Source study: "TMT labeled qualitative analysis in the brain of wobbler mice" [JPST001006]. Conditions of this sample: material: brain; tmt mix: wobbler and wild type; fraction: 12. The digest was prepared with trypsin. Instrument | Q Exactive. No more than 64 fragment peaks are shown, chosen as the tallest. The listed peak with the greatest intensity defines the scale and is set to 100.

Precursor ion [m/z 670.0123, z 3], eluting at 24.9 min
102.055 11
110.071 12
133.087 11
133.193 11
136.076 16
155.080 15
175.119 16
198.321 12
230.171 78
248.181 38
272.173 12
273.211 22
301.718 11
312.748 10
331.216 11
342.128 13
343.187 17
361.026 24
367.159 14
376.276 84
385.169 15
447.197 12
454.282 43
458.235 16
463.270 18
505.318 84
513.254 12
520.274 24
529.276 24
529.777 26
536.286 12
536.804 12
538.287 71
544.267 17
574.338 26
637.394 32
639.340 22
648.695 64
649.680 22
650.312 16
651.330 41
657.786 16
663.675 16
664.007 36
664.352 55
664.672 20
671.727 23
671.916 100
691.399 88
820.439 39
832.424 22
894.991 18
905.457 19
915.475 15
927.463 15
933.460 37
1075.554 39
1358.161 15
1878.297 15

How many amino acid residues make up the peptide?
Residues: 13.

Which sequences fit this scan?
ESK[TMT6plex]EETPGTEWEK[TMT6plex] (firm)

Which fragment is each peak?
{"a(1)": 102.055, "internal PG": 155.080, "intact tag": 230.171, "b(4)-H2O++": 343.187, "y(1)": 376.276, "internal ETPG": 385.169, "b(6)-H2O++": 458.235, "y(2)": 505.318, "y(7)-H2O++": 529.276, "y(7)-NH3++": 529.777, "y(7)++": 538.287, "b(8)++": 544.267, "b(3)": 574.338, "b(10)-H2O++": 650.312, "precursor-H2O+++": 664.007, "y(3)": 691.399, "y(4)": 820.439, "b(5)": 832.424, "b(6)-H2O": 915.475, "b(6)": 933.460, "y(7)": 1075.554}

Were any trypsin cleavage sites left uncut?
Yes, 1; the enzyme did not cut after K3.

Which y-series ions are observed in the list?
y1, y2, y3, y4 and y7.

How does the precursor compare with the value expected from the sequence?
Against the calculated m/z of 670.0140, the error is -2.6 ppm.

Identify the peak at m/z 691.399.
m/z 691.399 is y(3): the last 3 residues (WEK), charge 1+.